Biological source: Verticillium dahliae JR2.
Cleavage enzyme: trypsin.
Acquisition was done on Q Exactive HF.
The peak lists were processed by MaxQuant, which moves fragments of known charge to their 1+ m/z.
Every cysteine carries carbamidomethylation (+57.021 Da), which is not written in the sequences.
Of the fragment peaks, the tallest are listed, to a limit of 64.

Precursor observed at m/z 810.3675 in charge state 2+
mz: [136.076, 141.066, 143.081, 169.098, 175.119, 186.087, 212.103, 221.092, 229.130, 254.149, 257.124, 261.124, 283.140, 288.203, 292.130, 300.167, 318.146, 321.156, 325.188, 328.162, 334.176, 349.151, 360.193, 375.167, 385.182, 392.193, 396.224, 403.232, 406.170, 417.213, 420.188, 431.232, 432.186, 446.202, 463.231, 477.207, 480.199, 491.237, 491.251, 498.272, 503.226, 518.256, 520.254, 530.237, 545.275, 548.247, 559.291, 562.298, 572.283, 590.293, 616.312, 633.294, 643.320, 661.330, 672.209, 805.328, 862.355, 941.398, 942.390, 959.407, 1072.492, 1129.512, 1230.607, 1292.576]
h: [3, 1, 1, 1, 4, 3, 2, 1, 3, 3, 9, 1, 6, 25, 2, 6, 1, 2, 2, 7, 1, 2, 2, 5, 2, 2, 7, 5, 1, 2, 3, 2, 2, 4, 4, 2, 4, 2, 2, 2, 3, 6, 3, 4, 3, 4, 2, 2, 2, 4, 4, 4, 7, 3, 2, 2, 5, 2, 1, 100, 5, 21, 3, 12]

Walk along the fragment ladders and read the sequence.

Precursor at m/z 810.3675 and 2+, hence neutral mass 1618.720 Da.

Stepping through the y ions from the C-terminus, beginning from water plus a proton (19.018):
y1 175.119: +156.101 = R
y2 288.203: +113.084 = L/I
y3 403.232: +115.029 = D
y4 518.256: +115.024 = D
y? 805.328: +287.072 = a stretch that the mass alone does not identify
y? 862.355: +57.027 = G
y? 959.407: +97.052 = P
y? 1072.492: +113.085 = L/I
y? 1129.512: +57.020 = G
y? 1292.576: +163.064 = Y
From the final y ion to the full peptide (MH+): 327.15 = a stretch that the mass alone does not identify

b ions: N-terminus first, starting mass one proton (1.007):
b2 143.081: +142.074 = perhaps A + A
b? 257.124: +114.043 = perhaps N, or G + G
b? 328.162: +71.038 = A
b? 548.247: +220.085 = a gap that may be G + Y (this step gives no order)
b? 661.330: +113.083 = L/I

These singly charged ions give only part of the sequence: {142.074}{114.043}AYGLPG{287.072}DDLR. L = Leu or Ile.

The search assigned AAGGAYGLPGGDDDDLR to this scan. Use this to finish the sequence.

142.074 Da is AA, whose residues add up to 142.074.
114.043 Da is GG, whose residues add up to 114.043.
287.072 Da is GDD, whose residues add up to 287.075.
Peptide mass: 1618.722 Da (calculated).

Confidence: 0.99
Fragment ions:
* 959.407 = y9
* 288.203 = y2
* 1129.512 = y11
* 1292.576 = y12
* 257.124 = b4
* 643.320 = b8-H2O
* 328.162 = b5
* 300.167 = a5
* 518.256 = y4
* 403.232 = y3
* 1072.492 = y10
* 862.355 = y8
* 548.247 = b7
* 530.237 = b7-H2O
* 175.119 = y1
* 520.254 = a7
* 661.330 = b8
* 136.076 = imm. Y
* 229.130 = a4
* 186.087 = AGG internal
* 941.398 = y9-H2O
* 292.130 = GAY internal
* 325.188 = GLPG internal
* 212.103 = PGG internal
* 431.232 = YGLP internal
* 805.328 = y7
* 349.151 = GGAY internal
* 143.081 = b2
* 334.176 = YGL internal
* 221.092 = YG internal